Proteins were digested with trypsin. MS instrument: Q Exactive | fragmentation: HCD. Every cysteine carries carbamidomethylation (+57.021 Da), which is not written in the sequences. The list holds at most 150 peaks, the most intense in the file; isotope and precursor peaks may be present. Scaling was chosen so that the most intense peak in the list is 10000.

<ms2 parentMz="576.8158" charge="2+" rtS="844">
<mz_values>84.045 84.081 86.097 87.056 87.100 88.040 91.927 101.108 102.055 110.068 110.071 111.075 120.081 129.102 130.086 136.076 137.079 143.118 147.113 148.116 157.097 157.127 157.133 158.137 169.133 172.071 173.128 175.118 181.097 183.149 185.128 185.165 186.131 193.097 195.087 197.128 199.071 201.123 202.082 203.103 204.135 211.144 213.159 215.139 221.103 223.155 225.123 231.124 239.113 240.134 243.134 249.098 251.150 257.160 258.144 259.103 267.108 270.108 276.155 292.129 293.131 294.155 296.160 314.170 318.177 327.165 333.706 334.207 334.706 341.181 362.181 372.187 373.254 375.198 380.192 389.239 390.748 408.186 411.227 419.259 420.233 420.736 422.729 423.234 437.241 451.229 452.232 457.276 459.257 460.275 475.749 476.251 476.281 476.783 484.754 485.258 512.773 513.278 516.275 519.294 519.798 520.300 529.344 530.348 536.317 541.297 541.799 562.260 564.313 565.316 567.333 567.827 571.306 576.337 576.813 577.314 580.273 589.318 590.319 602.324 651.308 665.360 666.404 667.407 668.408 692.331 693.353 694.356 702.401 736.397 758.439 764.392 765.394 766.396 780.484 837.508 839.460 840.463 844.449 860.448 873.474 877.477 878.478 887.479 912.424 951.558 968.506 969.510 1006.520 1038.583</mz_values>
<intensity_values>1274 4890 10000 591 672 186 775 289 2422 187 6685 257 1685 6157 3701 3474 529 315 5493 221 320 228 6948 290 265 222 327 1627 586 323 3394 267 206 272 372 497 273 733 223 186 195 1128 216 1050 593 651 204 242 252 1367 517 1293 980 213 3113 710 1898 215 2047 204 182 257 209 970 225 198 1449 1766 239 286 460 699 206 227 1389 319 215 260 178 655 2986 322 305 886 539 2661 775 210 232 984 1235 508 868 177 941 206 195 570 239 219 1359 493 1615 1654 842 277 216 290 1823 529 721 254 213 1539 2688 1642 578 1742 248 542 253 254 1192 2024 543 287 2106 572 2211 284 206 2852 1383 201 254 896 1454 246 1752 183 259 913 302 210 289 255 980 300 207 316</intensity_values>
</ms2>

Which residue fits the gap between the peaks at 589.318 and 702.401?
A gap of 113.083 fits leucine or isoleucine (L/I), residue mass 113.084.

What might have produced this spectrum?
ALEHIEAIEK (0.99)

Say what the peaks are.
{"84.045": "imm E-H2O", "84.081": "imm K-NH3", "86.097": "imm L/I", "87.100": "imm L/I isotope", "101.108": "imm K", "102.055": "imm E", "110.071": "imm H", "111.075": "imm H isotope", "129.102": "y1-H2O", "130.086": "y1-NH3", "147.113": "y1", "148.116": "y1 isotope", "157.133": "a2", "158.137": "a2 isotope", "185.128": "b2", "186.131": "b2 isotope", "215.139": "internal LE-CO", "223.155": "internal HI-CO", "225.123": "internal LE-H2O", "239.113": "internal EH-CO", "243.134": "internal LE", "249.098": "internal EH-H2O", "251.150": "internal HI", "258.144": "y2-H2O", "267.108": "internal EH", "276.155": "y2", "296.160": "b3-H2O", "314.170": "b3", "362.181": "internal LEH-H2O", "380.192": "internal LEH", "389.239": "y3", "411.227": "y7-H2O 2+", "420.233": "y7 2+", "420.736": "y7 2+ isotope", "423.234": "a4", "451.229": "b4", "452.232": "b4 isotope", "460.275": "y4", "475.749": "y8-H2O 2+", "476.251": "y8-H2O 2+ isotope", "484.754": "y8 2+", "485.258": "y8 2+ isotope", "536.317": "a5", "541.297": "y9 2+", "541.799": "y9 2+ isotope", "564.313": "b5", "565.316": "b5 isotope", "571.306": "y5-H2O", "576.813": "precursor 2+", "577.314": "precursor 2+ isotope", "589.318": "y5", "590.319": "y5 isotope", "665.360": "a6", "693.353": "b6", "694.356": "b6 isotope", "702.401": "y6", "736.397": "a7", "764.392": "b7", "765.394": "b7 isotope", "766.396": "b7 2nd isotope", "839.460": "y7", "840.463": "y7 isotope", "877.477": "b8", "878.478": "b8 isotope", "968.506": "y8", "969.510": "y8 isotope", "1006.520": "b9"}
Probable co-eluting peptide: LSNGLHGVVVR (2+), giving y1 175.118, b2 201.123, b4 372.187, y3 373.254, y5 529.344, y6 666.404